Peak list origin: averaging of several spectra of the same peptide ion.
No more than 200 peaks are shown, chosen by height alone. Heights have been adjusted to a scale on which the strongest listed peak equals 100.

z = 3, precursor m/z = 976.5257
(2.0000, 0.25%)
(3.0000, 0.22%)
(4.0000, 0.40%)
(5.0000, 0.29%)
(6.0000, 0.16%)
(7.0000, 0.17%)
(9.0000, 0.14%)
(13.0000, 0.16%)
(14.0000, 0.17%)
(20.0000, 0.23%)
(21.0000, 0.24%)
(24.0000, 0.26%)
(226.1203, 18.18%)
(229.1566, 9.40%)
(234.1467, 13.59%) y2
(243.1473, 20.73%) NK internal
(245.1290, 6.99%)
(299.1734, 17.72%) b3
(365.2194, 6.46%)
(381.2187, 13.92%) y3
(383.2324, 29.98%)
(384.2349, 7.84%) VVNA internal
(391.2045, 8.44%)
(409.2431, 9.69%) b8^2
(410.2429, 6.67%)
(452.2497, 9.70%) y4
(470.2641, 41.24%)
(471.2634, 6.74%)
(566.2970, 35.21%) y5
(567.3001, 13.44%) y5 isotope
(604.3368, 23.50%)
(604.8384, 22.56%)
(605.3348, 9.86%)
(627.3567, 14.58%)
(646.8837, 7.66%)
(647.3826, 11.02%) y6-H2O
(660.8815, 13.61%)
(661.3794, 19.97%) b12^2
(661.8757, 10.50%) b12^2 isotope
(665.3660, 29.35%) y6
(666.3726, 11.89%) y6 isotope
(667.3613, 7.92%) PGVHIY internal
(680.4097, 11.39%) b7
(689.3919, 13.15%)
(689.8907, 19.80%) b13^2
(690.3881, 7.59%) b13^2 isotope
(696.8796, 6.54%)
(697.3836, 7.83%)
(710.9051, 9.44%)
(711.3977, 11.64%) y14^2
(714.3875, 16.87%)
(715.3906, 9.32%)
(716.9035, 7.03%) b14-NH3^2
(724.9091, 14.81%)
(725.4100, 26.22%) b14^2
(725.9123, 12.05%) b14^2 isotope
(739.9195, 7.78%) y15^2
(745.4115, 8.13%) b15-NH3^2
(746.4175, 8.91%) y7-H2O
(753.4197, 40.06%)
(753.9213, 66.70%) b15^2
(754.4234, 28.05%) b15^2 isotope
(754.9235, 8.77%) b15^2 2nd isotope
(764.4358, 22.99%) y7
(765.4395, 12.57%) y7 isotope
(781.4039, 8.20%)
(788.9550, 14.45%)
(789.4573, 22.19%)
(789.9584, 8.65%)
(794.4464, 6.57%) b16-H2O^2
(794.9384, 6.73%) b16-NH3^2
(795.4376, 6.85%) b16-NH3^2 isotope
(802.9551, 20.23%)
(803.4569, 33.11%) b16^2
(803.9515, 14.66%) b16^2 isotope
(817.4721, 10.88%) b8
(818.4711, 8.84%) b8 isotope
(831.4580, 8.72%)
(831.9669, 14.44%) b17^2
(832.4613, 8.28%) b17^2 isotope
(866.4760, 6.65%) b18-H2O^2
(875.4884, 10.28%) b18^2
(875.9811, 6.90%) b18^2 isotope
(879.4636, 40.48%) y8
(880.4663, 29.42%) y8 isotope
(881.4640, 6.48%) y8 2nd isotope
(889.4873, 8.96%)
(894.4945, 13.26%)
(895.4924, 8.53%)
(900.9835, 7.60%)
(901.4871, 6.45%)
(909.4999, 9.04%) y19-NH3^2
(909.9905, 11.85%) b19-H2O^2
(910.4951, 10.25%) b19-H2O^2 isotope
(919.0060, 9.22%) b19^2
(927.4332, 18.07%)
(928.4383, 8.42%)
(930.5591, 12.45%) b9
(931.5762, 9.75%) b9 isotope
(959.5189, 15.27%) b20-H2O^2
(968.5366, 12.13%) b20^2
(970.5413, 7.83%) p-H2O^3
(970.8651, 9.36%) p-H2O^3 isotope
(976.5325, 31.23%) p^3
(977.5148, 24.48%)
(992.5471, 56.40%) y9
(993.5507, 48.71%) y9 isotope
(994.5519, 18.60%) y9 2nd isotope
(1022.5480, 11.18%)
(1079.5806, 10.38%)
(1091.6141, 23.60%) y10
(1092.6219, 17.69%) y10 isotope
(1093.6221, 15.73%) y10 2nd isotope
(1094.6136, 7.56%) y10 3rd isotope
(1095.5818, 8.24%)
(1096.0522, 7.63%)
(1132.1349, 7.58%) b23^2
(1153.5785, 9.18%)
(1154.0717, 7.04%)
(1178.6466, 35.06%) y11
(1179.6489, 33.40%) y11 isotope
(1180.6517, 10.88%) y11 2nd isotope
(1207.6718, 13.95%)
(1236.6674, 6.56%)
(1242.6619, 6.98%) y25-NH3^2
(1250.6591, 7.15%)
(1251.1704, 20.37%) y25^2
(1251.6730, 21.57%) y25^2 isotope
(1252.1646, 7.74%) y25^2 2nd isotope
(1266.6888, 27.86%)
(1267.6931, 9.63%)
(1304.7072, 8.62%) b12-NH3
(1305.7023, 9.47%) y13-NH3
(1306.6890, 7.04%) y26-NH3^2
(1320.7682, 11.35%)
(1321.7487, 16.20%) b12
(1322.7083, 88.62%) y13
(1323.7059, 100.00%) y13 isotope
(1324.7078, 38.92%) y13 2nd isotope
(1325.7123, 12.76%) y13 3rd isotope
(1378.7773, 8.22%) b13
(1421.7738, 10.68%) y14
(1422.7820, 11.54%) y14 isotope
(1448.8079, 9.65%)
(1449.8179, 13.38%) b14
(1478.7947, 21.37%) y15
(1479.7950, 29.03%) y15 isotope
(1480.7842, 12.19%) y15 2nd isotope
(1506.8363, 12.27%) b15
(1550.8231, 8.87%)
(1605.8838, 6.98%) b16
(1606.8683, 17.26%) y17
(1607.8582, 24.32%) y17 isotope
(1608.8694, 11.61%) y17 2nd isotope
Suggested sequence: LANKPGVHIYN(deam)LGAGVGSSVLDVVNAFSK, 99%
Modified residues: deamidation on N11; Molecular formula: C132H211N35O40; Monoisotopic mass: 2926.5553 Da; Intensity explained: 71%; Bonds covered: 21 of 28; Residues the ladder does not order: L1-N3, P5-V7, Y10-L12, S28-K29

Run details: The sample originates from Escherichia coli. Fragmentation = HCD.